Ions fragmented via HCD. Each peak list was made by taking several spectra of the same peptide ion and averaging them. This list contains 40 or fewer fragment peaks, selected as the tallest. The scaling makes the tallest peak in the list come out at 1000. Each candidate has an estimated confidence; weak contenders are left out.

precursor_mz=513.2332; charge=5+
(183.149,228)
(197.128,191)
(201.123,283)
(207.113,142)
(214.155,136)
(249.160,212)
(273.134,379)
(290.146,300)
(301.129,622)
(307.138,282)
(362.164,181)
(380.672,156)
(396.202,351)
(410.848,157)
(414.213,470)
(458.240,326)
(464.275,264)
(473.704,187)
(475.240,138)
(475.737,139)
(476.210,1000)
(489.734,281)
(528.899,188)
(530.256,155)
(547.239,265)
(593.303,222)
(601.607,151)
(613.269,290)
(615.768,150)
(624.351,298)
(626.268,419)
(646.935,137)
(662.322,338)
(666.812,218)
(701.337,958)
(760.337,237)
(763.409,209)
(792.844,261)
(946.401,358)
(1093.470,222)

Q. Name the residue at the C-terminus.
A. R, that is, arginine.

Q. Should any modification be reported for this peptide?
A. Yes, carbamidomethylation on C8.

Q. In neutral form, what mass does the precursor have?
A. The calculation (m/z − 1.00728) × 5 returns 2561.130 Da.

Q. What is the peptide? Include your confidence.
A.
1) HYIPLHGC[Carbamidomethyl]PAGEHFGEFHGEDR, 99%

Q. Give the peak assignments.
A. a2+ (273.134); y2+ (290.146); b2+ (301.129); y5++ (307.138); y6++ (380.672); b3-H2O+ (396.202); y10+++ (410.848); b3+ (414.213); y8++ (473.704); y4+ (476.210); b8++ (489.734); y14+++ (528.899); y9++ (547.239); b16+++ (601.607); y5+ (613.269); y10++ (615.768); b5+ (624.351); y17+++ (646.935); b12++ (666.812); y6+ (760.337); y14++ (792.844); y8+ (946.401); y9+ (1093.470)

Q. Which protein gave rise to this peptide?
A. dTDP-4-amino-4,6-dideoxygalactose transaminase (wecE, P27833), residues 320 to 341.

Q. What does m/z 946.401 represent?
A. The ion at m/z 946.401 is y8+, corresponding to the last 8 residues (GEFHGEDR), charge 1+.

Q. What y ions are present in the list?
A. y2, y4, y5, y6, y8, y9, y10, y14 and y17.

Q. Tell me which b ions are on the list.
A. b2, b3, b5, b8, b12 and b16.